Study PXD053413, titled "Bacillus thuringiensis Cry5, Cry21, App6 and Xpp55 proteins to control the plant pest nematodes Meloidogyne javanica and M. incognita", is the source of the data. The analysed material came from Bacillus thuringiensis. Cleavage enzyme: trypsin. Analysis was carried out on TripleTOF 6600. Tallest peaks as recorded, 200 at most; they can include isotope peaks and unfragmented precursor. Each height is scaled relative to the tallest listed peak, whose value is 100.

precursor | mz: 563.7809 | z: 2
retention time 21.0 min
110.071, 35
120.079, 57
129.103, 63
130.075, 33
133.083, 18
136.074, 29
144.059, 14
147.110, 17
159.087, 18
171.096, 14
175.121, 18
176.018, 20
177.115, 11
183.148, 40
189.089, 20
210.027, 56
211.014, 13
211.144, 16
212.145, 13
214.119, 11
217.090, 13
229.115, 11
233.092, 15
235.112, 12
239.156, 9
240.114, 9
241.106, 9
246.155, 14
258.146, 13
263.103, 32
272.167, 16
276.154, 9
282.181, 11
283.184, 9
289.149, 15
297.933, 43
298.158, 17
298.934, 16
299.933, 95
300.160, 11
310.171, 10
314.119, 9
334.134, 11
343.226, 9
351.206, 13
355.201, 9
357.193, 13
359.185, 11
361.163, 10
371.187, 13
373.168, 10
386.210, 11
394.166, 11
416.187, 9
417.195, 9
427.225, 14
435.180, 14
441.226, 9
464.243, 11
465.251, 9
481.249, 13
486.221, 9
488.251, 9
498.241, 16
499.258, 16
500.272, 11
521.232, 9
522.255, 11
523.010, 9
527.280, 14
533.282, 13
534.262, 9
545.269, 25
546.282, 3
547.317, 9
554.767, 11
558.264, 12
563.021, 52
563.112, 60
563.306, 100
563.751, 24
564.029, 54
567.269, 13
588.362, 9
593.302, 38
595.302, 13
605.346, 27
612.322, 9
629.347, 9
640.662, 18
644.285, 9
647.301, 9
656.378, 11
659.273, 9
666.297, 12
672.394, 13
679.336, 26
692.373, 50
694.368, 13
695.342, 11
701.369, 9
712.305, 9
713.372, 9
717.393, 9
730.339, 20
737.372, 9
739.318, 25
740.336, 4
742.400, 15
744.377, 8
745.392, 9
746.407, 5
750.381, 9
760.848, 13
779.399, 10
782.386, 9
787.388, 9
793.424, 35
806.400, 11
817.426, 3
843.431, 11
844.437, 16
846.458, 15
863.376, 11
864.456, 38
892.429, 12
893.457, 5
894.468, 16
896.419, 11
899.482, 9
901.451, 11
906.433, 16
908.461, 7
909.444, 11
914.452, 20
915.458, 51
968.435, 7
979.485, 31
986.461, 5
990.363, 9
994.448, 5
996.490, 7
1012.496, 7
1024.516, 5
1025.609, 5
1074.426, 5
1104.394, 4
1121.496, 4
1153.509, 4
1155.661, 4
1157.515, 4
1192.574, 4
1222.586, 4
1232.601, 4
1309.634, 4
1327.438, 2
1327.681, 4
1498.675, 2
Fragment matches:
120.079: immonium F
175.121: y1
235.112: a2
263.103: b2
334.134: b3
435.180: b4
481.249: y9-H2O²⁺
534.262: b5
554.767: precursor-H2O²⁺
593.302: y5
692.373: y6
793.424: y7
846.458: y8-H2O
864.456: y8
979.485: y9
Best match: FDATVEAAFR (confidence 0.99)
Modified residues: none
Chemical formula: C51H75N13O16
Precursor error: +1.6 ppm
Bonds covered: 6 of 9
Precursor neutral mass: 1125.547 Da
Stretches of unproven order: E6-F9